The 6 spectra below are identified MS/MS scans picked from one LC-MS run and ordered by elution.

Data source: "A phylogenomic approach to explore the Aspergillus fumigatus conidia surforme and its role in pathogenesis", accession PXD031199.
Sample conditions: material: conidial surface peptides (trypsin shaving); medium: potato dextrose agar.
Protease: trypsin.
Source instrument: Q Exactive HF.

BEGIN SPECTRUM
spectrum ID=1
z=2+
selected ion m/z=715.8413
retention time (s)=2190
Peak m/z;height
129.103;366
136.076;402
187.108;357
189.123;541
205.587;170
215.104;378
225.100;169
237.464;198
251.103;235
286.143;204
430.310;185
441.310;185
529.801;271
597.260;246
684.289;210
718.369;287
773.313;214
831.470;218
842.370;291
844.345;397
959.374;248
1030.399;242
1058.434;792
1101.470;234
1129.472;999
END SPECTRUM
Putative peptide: VDASSHSSATDALVA
Probability: 0.99
Alternative assignments: -
Modifications: none
Chemical formula: C58H95N17O25
From protein: Glycosyl hydrolase, putative (AFUA_2G00680, Q4WIT8)
Peptide ends: one end was not made by the enzyme
Ion assignments: 187.11 (a2), 189.12 (y2), 215.10 (b2), 225.10 (int. SH), 286.14 (b3), 597.26 (b6), 684.29 (b7), 842.37 (b9), 1058.43 (b11), 1101.47 (a12), 1129.47 (b12)

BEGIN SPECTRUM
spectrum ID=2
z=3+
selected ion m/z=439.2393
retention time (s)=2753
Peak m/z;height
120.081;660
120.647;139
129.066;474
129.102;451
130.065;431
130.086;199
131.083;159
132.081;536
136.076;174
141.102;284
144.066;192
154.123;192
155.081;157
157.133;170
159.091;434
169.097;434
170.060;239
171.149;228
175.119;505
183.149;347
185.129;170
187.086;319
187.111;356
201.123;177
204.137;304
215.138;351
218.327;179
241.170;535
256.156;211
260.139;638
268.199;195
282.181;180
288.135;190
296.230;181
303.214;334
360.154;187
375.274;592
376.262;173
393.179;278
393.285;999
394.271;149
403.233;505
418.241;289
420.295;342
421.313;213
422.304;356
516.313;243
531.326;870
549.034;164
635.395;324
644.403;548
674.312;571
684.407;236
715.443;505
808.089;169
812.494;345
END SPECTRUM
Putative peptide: TWDTPAIIDRK
Probability: 0.99
Alternative assignments: -
Modifications: none
Chemical formula: C59H94N16O18
Peptide ends: one end was not made by the enzyme
Ion assignments: 129.10 (y1-H2O), 130.09 (y1-NH3), 159.09 (immonium W), 260.14 (a2), 282.18 (int. PAI), 288.14 (b2), 303.21 (y2), 418.24 (y3), 531.33 (y4), 644.40 (y5), 715.44 (y6), 812.49 (y7)

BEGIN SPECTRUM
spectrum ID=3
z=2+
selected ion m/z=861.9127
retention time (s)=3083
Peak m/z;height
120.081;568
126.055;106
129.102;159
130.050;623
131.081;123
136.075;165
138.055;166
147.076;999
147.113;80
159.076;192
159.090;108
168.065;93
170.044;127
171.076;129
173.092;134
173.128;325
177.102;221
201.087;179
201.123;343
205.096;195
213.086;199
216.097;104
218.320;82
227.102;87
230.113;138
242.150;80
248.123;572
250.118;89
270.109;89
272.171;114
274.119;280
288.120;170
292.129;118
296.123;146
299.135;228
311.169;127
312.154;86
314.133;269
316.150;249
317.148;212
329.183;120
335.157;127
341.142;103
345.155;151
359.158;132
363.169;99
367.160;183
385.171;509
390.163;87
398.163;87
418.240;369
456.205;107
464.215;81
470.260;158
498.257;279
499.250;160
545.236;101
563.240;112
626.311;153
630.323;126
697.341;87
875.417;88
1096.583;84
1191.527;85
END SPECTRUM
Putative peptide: GFSAEAPDTAIQSLSTQ
Probability: 0.90
Alternative assignments: -
Modifications: none
Chemical formula: C73H115N19O29
From protein: Uncharacterized protein (AFUA_1G07500, Q4WJ24)
Peptide ends: one end was not made by the enzyme
Ion assignments: 120.08 (immonium F), 130.05 (y1-NH3), 147.08 (y1), 177.10 (a2), 205.10 (b2), 230.11 (y2-H2O), 248.12 (y2), 270.11 (int. SAE-H2O), 274.12 (b3-H2O), 288.12 (int. SAE), 292.13 (b3), 296.12 (int. PDT-H2O), 311.17 (int. IQS-H2O), 314.13 (int. PDT), 317.15 (y3-H2O), 329.18 (int. IQS), 335.16 (y3), 345.16 (b4-H2O), 359.16 (int. SAEA), 363.17 (b4), 385.17 (int. APDT), 498.26 (int. PDTAI), 545.24 (b6-H2O), 563.24 (b6), 626.31 (int. PDTAIQ)

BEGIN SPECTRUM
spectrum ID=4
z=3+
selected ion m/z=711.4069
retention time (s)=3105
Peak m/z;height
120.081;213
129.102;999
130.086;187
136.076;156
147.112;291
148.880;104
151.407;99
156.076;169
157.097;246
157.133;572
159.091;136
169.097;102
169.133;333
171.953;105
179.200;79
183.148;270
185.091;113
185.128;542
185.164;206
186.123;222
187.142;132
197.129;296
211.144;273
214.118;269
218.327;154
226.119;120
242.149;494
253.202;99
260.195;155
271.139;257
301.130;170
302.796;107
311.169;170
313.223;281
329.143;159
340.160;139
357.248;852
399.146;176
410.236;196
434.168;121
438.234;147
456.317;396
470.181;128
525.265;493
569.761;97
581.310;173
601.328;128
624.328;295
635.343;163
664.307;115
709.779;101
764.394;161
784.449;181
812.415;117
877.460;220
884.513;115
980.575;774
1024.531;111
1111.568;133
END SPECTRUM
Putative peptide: LAGVNVENNKIPVNVDVPIK
Probability: 0.90
Alternative assignments: -
Modifications: none
Chemical formula: C95H162N26O29
From protein: Uncharacterized protein (AFUA_4G09310, Q4WPH8)
Peptide ends: one end was not made by the enzyme
Ion assignments: 129.10 (y1-H2O), 130.09 (y1-NH3), 147.11 (y1), 157.13 (a2), 185.13 (b2), 242.15 (b3), 260.20 (y2), 271.14 (int. GVN), 311.17 (int. PVN), 329.14 (int. NVD), 357.25 (y3), 410.24 (int. PVNV), 438.23 (b5-NH3), 456.32 (y4), 525.27 (int. PVNVD), 784.45 (y7), 980.58 (y9)

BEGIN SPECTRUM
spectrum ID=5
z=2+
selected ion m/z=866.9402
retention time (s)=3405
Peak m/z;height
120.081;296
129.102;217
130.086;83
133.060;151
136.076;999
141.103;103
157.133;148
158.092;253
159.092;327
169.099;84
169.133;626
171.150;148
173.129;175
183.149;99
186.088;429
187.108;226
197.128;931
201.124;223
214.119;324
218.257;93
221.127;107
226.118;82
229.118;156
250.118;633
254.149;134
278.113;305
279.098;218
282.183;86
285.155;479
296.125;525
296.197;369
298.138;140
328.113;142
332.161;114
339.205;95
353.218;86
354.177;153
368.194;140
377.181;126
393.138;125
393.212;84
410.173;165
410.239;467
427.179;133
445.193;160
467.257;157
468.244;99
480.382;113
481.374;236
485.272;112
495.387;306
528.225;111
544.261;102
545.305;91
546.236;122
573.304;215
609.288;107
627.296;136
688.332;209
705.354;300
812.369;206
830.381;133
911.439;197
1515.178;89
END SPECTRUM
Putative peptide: NAVSLEDTVVPVVNYN
Probability: 0.99
Alternative assignments: -
Modifications: none
Chemical formula: C76H121N19O27
From protein: Dipeptidyl-peptidase 5 (AFUA_2G09030, P0C959)
Peptide ends: one end was not made by the enzyme
Ion assignments: 133.06 (y1), 136.08 (immonium Y), 158.09 (a2), 186.09 (b2), 278.11 (y2-H2O), 279.10 (y2-NH3), 285.16 (b3), 296.13 (y2), 296.20 (int. VVP), 354.18 (b4-H2O), 377.18 (int. VNY), 393.14 (y3-NH3), 410.17 (y3), 410.24 (int. PVVN), 445.19 (int. SLED), 467.26 (b5-H2O), 468.24 (b5-NH3), 485.27 (b5), 573.30 (int. PVVNY), 688.33 (y6-NH3), 705.35 (y6), 812.37 (b8-H2O), 830.38 (b8), 911.44 (b9-H2O)

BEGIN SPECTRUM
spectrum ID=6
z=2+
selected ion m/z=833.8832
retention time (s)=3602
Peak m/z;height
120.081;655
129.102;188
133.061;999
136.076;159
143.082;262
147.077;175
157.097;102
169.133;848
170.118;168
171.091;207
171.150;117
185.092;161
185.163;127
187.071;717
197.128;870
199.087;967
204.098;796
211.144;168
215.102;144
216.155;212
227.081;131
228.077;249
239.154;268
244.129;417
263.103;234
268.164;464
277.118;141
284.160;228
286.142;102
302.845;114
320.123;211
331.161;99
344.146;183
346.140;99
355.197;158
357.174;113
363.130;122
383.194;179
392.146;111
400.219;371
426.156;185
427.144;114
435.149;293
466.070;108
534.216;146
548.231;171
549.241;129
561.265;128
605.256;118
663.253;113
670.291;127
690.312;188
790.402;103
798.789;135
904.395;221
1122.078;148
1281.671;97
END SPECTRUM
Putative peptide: AAVDGFDLDFESPVAN
Probability: 0.90
Alternative assignments: -
Modifications: none
Chemical formula: C74H107N17O27
From protein: chitinase (AFUA_7G05140, Q4WGI4)
Peptide ends: one end was not made by the enzyme
Ion assignments: 120.08 (immonium F), 133.06 (y1), 143.08 (b2), 187.07 (y2-NH3), 204.10 (y2), 268.16 (int. PVA), 284.16 (int. SPV), 286.14 (y3-NH3), 320.12 (int. DGF), 344.15 (int. DLD), 355.20 (int. SPVA), 357.17 (b4), 383.19 (y4-NH3), 392.15 (int. DFE), 400.22 (y4), 435.15 (int. DGFD), 561.27 (b6)